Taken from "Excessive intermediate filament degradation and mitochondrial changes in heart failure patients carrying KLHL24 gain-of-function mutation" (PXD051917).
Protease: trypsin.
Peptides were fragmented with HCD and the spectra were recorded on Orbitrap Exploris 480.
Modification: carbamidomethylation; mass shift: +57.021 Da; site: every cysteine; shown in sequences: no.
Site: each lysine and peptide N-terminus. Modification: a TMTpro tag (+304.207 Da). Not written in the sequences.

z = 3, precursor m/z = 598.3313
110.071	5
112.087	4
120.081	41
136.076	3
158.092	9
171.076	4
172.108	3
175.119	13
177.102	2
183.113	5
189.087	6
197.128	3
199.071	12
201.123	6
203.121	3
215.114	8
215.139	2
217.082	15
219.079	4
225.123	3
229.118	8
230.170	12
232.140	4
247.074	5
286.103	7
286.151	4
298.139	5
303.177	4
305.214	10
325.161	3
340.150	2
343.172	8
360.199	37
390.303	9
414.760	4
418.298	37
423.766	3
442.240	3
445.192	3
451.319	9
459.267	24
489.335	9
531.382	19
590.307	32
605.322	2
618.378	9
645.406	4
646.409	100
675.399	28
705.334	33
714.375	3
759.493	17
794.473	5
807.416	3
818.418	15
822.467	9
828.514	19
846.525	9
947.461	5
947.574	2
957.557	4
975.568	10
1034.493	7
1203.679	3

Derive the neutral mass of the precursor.
That works out to 1791.972 Da: (m/z − 1.00728) × 3.

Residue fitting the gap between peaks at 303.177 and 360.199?
The gap equals 57.022 and corresponds to glycine (G), which has a residue mass of 57.021.

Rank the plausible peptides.
LLDISELDMVGAGR 99%

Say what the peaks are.
112.09 imm R-NH3; 158.09 y1-NH3; 175.12 y1; 183.11 internal-IS-H2O; 189.09 internal-SE-CO; 199.07 internal-SE-H2O; 201.12 internal-IS; 215.11 y2-NH3; 217.08 internal-SE; 219.08 internal-DM-CO; 229.12 internal-LD; 232.14 y2; 247.07 internal-DM; 286.15 y3-NH3; 303.18 y3; 305.21 cleaved tag; 343.17 y4-NH3; 360.20 y4; 390.30 a1; 418.30 b1; 442.24 y5-NH3; 445.19 internal-DISE; 459.27 y5; 531.38 b2; 590.31 y6; 646.41 b3; 705.33 y7; 759.49 b4; 818.42 y8; 828.51 b5-H2O; 846.53 b5; 947.46 y9; 947.57 a6; 957.56 b6-H2O; 975.57 b6; 1034.49 y10; 1203.68 b8

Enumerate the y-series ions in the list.
y1, y2, y3, y4, y5, y6, y7, y8, y9 and y10.

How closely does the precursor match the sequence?
Calc. m/z 598.3315, error -0.3 ppm.

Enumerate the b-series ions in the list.
b1, b2, b3, b4, b5, b6 and b8.

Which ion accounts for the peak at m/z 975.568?
m/z 975.568 is assigned as b6, that is, the first 6 residues (LLDISE), charge 1+.